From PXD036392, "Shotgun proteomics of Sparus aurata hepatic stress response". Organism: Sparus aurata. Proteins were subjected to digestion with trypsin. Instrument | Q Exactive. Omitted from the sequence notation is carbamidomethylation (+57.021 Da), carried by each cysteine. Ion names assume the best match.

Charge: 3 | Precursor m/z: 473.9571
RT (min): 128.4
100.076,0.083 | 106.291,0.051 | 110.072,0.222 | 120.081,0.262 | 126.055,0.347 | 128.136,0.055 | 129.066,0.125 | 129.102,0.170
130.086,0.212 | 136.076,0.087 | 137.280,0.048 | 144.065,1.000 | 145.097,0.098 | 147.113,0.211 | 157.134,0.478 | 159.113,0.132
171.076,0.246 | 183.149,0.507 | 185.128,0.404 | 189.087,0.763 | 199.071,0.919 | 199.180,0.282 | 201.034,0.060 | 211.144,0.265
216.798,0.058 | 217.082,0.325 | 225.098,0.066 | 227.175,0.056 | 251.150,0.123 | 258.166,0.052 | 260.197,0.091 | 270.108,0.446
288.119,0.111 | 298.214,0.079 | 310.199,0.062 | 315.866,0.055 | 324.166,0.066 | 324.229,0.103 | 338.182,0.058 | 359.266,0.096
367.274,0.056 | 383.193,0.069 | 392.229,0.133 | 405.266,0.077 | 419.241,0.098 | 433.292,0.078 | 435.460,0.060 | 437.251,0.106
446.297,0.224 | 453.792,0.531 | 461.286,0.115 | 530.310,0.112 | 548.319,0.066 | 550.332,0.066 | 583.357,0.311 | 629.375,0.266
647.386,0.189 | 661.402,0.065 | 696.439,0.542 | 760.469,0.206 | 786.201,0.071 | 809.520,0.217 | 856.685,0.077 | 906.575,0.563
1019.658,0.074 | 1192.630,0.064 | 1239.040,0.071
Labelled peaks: b2-H2O at 199.071; a2 at 189.087; y8 at 906.575; y6 at 696.439; y8++ at 453.792; IP-CO internal at 183.149; AI-CO internal at 157.134; b3-H2O at 270.108; AI internal at 185.128; b2 at 217.082; y5 at 583.357; II-CO internal at 199.180; IP internal at 211.144; y4 at 446.297; H immonium at 110.072; y7 at 809.520; y1-NH3 at 130.086; y1 at 147.113; PLLHSV internal at 647.386; y1-H2O at 129.102; LH internal at 251.150; PLLH internal at 461.286; b3 at 288.119; LHSV internal at 437.251; IIP internal at 324.229; y3 at 359.266; y2 at 260.197; AII internal at 298.214; y7++ at 405.266; y9 at 1019.658; b4-H2O at 383.193; HS internal at 225.098; HSV internal at 324.166; PLLHS internal at 548.319; LHS internal at 338.182; II internal at 227.175
Sequence: DTAIIPLLHSVLK (confident, 99%)
Modifications: none; Calculated monoisotopic mass: 1418.8497 Da; Matched intensity: 68%; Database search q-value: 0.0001; From protein: Cytochrome P450, family 2, subfamily Y, polypeptide 3 (LOC115575969, A0A671WT51); Species: Sparus aurata; Order not fixed by the main ion series: D1-T2